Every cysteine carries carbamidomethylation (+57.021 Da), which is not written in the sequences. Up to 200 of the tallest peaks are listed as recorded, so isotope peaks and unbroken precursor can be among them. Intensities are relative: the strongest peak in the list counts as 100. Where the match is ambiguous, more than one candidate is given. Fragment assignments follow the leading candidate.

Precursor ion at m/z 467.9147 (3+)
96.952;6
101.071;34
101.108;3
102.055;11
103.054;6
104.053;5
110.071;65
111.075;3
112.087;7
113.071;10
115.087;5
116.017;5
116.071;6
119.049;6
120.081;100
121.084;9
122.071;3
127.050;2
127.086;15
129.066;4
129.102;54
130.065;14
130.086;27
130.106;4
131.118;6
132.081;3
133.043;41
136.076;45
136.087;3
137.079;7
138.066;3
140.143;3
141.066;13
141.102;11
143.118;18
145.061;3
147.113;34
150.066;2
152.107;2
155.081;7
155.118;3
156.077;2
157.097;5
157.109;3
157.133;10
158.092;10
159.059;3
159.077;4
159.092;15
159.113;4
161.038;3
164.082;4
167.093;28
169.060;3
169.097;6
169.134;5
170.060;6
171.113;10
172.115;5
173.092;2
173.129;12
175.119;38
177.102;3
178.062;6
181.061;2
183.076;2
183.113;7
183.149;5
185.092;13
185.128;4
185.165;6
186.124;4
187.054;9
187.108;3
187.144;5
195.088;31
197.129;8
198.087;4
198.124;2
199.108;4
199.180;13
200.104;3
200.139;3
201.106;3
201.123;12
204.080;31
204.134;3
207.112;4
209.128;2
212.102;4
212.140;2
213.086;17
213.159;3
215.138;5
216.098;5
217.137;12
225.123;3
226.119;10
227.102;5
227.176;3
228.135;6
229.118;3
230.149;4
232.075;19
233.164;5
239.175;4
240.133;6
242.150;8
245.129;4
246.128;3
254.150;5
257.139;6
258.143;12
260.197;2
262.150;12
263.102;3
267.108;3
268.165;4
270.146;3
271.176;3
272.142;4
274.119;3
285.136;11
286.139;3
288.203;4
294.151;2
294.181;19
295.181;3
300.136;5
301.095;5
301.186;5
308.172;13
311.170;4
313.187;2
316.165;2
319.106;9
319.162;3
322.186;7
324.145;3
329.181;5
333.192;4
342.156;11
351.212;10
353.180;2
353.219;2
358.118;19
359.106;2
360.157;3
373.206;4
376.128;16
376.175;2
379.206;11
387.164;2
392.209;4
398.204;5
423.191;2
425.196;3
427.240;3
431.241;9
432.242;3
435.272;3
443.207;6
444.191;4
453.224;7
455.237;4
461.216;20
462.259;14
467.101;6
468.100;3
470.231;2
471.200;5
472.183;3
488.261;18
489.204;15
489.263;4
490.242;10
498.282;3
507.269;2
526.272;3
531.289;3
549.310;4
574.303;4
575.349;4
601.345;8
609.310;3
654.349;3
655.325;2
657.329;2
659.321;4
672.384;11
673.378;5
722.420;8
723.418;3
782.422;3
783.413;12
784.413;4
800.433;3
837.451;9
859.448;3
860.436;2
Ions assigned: 101.071 Q immonium | 101.108 K immonium | 110.071 H immonium | 111.075 H immonium iso1 | 120.081 F immonium | 121.084 F immonium iso1 | 129.102 y_1-H2O | 130.086 y_1-NH3 | 130.106 y_1-H2O iso1 | 133.043 a_1 | 147.113 y_1 | 198.087 int ASG-H2O | 204.080 a_2 | 216.098 int ASG | 232.075 b_2 | 240.133 int SGI-H2O | 242.150 int AIG | 258.143 int SGI | 294.181 y_2 | 301.095 b_3-H2O | 308.172 int IGH | 313.187 int IQA | 319.106 b_3 | 329.181 int ASGI | 342.156 int GHF | 358.118 b_4-H2O | 376.128 b_4 | 379.206 int AIGH | 392.209 y_7-NH3++ | 431.241 y_3 | 432.242 y_3 iso1 | 455.237 int IGHF | 471.200 b_5-H2O | 488.261 y_4 | 489.263 y_4 iso1 | 601.345 y_5 | 672.384 y_6 | 783.413 y_7-NH3 | 784.413 y_7-NH3 iso1 | 800.433 y_7
Candidate: CASGIIQAIGHFK (confidence 99%)
Chemical formula: C62H100N18O17S
Calculated monoisotopic mass: 1400.7235 Da
Matched intensity: 40%
Bond coverage: 10 of 12
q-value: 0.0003

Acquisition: Digested with trypsin. Method used for fragmentation: HCD.